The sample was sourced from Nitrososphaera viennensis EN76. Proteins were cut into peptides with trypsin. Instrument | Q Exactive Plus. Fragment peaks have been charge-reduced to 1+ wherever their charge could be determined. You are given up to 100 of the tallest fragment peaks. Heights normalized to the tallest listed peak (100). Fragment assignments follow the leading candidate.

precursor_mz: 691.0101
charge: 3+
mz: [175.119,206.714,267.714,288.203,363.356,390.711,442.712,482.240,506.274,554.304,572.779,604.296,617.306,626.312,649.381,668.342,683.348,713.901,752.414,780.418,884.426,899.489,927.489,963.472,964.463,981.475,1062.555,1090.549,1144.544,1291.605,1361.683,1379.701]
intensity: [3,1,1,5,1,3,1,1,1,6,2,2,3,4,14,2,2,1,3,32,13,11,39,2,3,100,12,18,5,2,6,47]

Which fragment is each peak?
175.12 -> y1, 288.20 -> y2, 390.71 -> b8(2+), 442.71 -> y7(2+), 482.24 -> y8-H2O(2+), 554.30 -> y4, 572.78 -> y9(2+), 649.38 -> b7, 683.35 -> y5, 780.42 -> b8, 884.43 -> y7, 899.49 -> a9, 927.49 -> b9, 963.47 -> y8-H2O, 981.48 -> y8, 1062.56 -> a10, 1090.55 -> b10, 1144.54 -> y9, 1291.61 -> y10

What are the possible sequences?
RPPAVAGMFYPSNEHELR (very strong)

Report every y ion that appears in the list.
y1, y2, y4, y5, y7, y8, y9 and y10.